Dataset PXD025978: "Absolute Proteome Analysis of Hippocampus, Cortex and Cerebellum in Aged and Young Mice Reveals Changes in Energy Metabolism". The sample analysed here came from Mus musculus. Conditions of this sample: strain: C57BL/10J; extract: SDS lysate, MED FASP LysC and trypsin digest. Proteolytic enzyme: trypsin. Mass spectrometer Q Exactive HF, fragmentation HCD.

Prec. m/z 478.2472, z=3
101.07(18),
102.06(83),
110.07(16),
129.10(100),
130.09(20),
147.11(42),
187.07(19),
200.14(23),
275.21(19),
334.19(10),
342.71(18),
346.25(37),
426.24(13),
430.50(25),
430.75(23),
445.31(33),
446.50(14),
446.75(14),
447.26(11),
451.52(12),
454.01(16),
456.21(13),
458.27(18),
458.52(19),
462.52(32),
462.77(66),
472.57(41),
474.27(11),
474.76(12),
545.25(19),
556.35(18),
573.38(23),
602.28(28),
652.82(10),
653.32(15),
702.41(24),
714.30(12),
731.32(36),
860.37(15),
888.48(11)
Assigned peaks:
147.11: y1
275.21: y2
346.25: y3
445.31: y4
573.38: y5
702.41: y6
888.48: y8
652.82: y12++
545.25: b5
602.28: b6
731.32: b7
860.37: b8
129.10: y1-H2O
130.09: y1-NH3
556.35: y5-NH3
342.71: y6-H2O++
456.21: b4-H2O
714.30: b7-NH3
472.57: precursor-NH3+++
187.07: internal-GE
200.14: internal-AK
101.07: immonium Q
102.06: immonium E
653.32: y12++ M+1
Call: KEESAGEEQVAKK
Match confidence: 0.99
Modifications: none
Explained intensity: 68%
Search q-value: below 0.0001
Taxon: Mus musculus
Observed mass: 1431.720 Da
Order taken from the database: E2-A5